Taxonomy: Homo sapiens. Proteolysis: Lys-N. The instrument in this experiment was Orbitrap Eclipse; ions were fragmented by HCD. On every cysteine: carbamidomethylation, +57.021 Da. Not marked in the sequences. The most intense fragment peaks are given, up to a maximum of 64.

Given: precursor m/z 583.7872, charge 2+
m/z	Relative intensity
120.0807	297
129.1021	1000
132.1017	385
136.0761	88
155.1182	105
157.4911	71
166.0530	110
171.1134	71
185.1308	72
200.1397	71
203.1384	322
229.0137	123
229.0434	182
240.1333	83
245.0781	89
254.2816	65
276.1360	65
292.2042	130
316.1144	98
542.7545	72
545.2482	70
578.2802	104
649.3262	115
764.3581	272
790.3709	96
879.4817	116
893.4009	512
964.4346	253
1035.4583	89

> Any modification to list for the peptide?
No modification to report.

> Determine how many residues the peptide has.
Its length is 11 residues.

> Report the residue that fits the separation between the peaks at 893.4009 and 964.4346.
The gap comes to 71.0337. The residue that fits is alanine (A), residue mass 71.0371.

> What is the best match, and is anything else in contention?
KQFSSADEAAL
Probability correct: 99%

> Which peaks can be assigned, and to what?
120.0807 Imm-F, 132.1017 y(1), 203.1384 y(2), 240.1333 b(2)-NH3, 245.0781 int. DE, 276.1360 int. QF, 316.1144 int. ADE, 649.3262 b(6), 764.3581 b(7), 893.4009 b(8), 964.4346 b(9), 1035.4583 b(10)